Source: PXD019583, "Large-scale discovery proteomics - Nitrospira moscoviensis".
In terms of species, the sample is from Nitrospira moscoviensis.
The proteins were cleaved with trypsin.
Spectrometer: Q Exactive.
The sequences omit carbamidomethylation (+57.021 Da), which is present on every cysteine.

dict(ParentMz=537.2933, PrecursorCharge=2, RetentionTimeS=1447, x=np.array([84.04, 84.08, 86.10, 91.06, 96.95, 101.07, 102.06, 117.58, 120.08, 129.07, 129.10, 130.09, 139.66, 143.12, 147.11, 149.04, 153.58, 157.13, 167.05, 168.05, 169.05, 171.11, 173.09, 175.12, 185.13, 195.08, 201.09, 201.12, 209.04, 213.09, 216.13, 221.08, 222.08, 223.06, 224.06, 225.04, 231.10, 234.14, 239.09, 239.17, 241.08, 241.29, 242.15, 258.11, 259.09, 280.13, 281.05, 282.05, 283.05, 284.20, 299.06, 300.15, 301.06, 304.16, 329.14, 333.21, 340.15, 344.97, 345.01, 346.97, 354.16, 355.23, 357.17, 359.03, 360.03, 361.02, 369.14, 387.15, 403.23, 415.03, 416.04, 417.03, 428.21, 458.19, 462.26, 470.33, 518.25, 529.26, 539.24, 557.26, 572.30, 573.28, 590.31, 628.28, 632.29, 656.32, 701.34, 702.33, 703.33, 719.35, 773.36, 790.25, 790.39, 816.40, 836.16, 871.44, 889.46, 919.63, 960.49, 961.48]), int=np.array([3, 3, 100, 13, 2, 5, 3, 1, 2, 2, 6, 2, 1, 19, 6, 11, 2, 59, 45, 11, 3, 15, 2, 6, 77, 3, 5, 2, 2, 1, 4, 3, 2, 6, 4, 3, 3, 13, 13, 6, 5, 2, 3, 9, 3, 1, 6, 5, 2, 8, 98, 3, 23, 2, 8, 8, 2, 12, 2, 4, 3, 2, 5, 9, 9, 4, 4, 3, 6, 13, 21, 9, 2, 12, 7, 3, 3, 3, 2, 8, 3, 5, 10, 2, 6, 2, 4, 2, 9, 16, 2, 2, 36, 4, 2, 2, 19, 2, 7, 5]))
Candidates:
1. LAVAEQEVSK (confidence 99%)
Modifications: none
Elemental formula: C46H80N12O17
Calculated monoisotopic mass: 1072.5764 Da
Matched intensity: 53%
Bond coverage: 9 of 9
Protein: Beta sliding clamp (dnaN, A0A0K2G663)
Organism: Nitrospira moscoviensis
Neutral mass: 1072.572 Da
Stretches of unproven order: none
Interpreted peaks:
y1: 147.11
y2: 234.14
y3: 333.21
y4: 462.26
y5: 590.31
y6: 719.35
y7: 790.39
y8: 889.46
y9: 960.49
b2: 185.13
b3: 284.20
b4: 355.23
y1-H2O: 129.10
y1-NH3: 130.09
y2-H2O: 216.13
y5-H2O: 572.30
y5-NH3: 573.28
y6-H2O: 701.34
y6-NH3: 702.33
y7-NH3: 773.36
y8-H2O: 871.44
a2: 157.13
int. AV-CO: 143.12
int. AV: 171.11
int. AE-CO: 173.09
int. AE: 201.09
int. AVA: 242.15
int. EQ: 258.11
int. VAE: 300.15
int. AEQ: 329.14
int. QEV: 357.17
int. EQE-H2O: 369.14
int. EQE: 387.15
int. AEQE: 458.19
immonium E-H2O: 84.04
immonium K-NH3: 84.08
immonium L/I: 86.10
immonium Q: 101.07
immonium E: 102.06